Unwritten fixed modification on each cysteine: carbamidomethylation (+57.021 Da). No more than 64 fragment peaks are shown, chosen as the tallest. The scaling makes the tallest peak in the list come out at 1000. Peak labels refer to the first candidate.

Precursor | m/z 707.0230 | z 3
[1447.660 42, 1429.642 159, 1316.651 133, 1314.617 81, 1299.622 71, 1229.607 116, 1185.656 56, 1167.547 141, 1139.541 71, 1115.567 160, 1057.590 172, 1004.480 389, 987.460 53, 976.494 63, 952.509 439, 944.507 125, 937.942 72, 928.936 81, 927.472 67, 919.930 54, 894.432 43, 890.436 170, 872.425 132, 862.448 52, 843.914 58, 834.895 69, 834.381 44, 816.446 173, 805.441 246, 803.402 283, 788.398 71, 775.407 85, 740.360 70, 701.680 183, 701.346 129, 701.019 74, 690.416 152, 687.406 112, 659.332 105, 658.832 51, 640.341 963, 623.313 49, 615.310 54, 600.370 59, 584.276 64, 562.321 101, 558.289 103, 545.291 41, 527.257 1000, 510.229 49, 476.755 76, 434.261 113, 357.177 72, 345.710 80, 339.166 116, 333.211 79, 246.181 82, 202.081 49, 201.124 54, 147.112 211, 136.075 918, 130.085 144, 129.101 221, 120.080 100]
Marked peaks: y1 +K 147.112 | y2 +V 246.181 | y3 +S 333.211 | y4 +T 434.261 | y5 +Q 562.321 | y6 +K 690.416 | y6^2 345.710 | y7 +D 805.441 | y8 +F 952.509 | y8^2 476.755 | y9 +Y 1115.567 | y9^2 558.289 | y10 +N 1229.607 | y10^2 615.310 | y11 +S 1316.651 | y11^2 658.832 | y12^2 +Y 740.360 | b5 527.257 | b6 +I 640.341 | b7 +Y 803.402 | b8 +S 890.436 | b9 +N 1004.480 | b10 +Y 1167.547 | b10^2 584.276 | b11 +F 1314.617 | b12 +D 1429.642 | y1-H2O 129.101 | y1-NH3 130.085 | y5-NH3 545.291 | y11-NH3 1299.622 | y13-NH3^2 788.398 | y16-NH3^2 937.942 | b5-NH3 510.229 | b6-NH3 623.313 | b8-H2O 872.425 | b9-NH3 987.460 | b14-NH3^2 834.895 | b16-NH3^2 928.936 | a7 775.407 | a8 862.448 | a10 1139.541 | precursor-H2O^3 701.019 | precursor-NH3^3 701.346 | int(SN) 202.081 | F immonium 120.080 | Y immonium 136.075 | precursor-NH3^3 isotope 701.680
Likeliest peptide: RAPSDIYSNYFDKQTSVK, probability 99%
Mods: none
Molecular formula: C94H143N25O31
Monoisotopic mass: 2118.0382 Da
Intensity explained: 85%
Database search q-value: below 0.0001
Taxon: Toxoplasma gondii
Order not shown by the fragments: R1-D5

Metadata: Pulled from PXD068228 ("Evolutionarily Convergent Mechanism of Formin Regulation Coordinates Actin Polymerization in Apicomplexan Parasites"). Biological source: Toxoplasma gondii ME49. Conditions of this sample: strain: ME49; extract: in-gel tryptic digest. Proteins were cut into peptides with trypsin. These spectra were measured on Orbitrap Eclipse.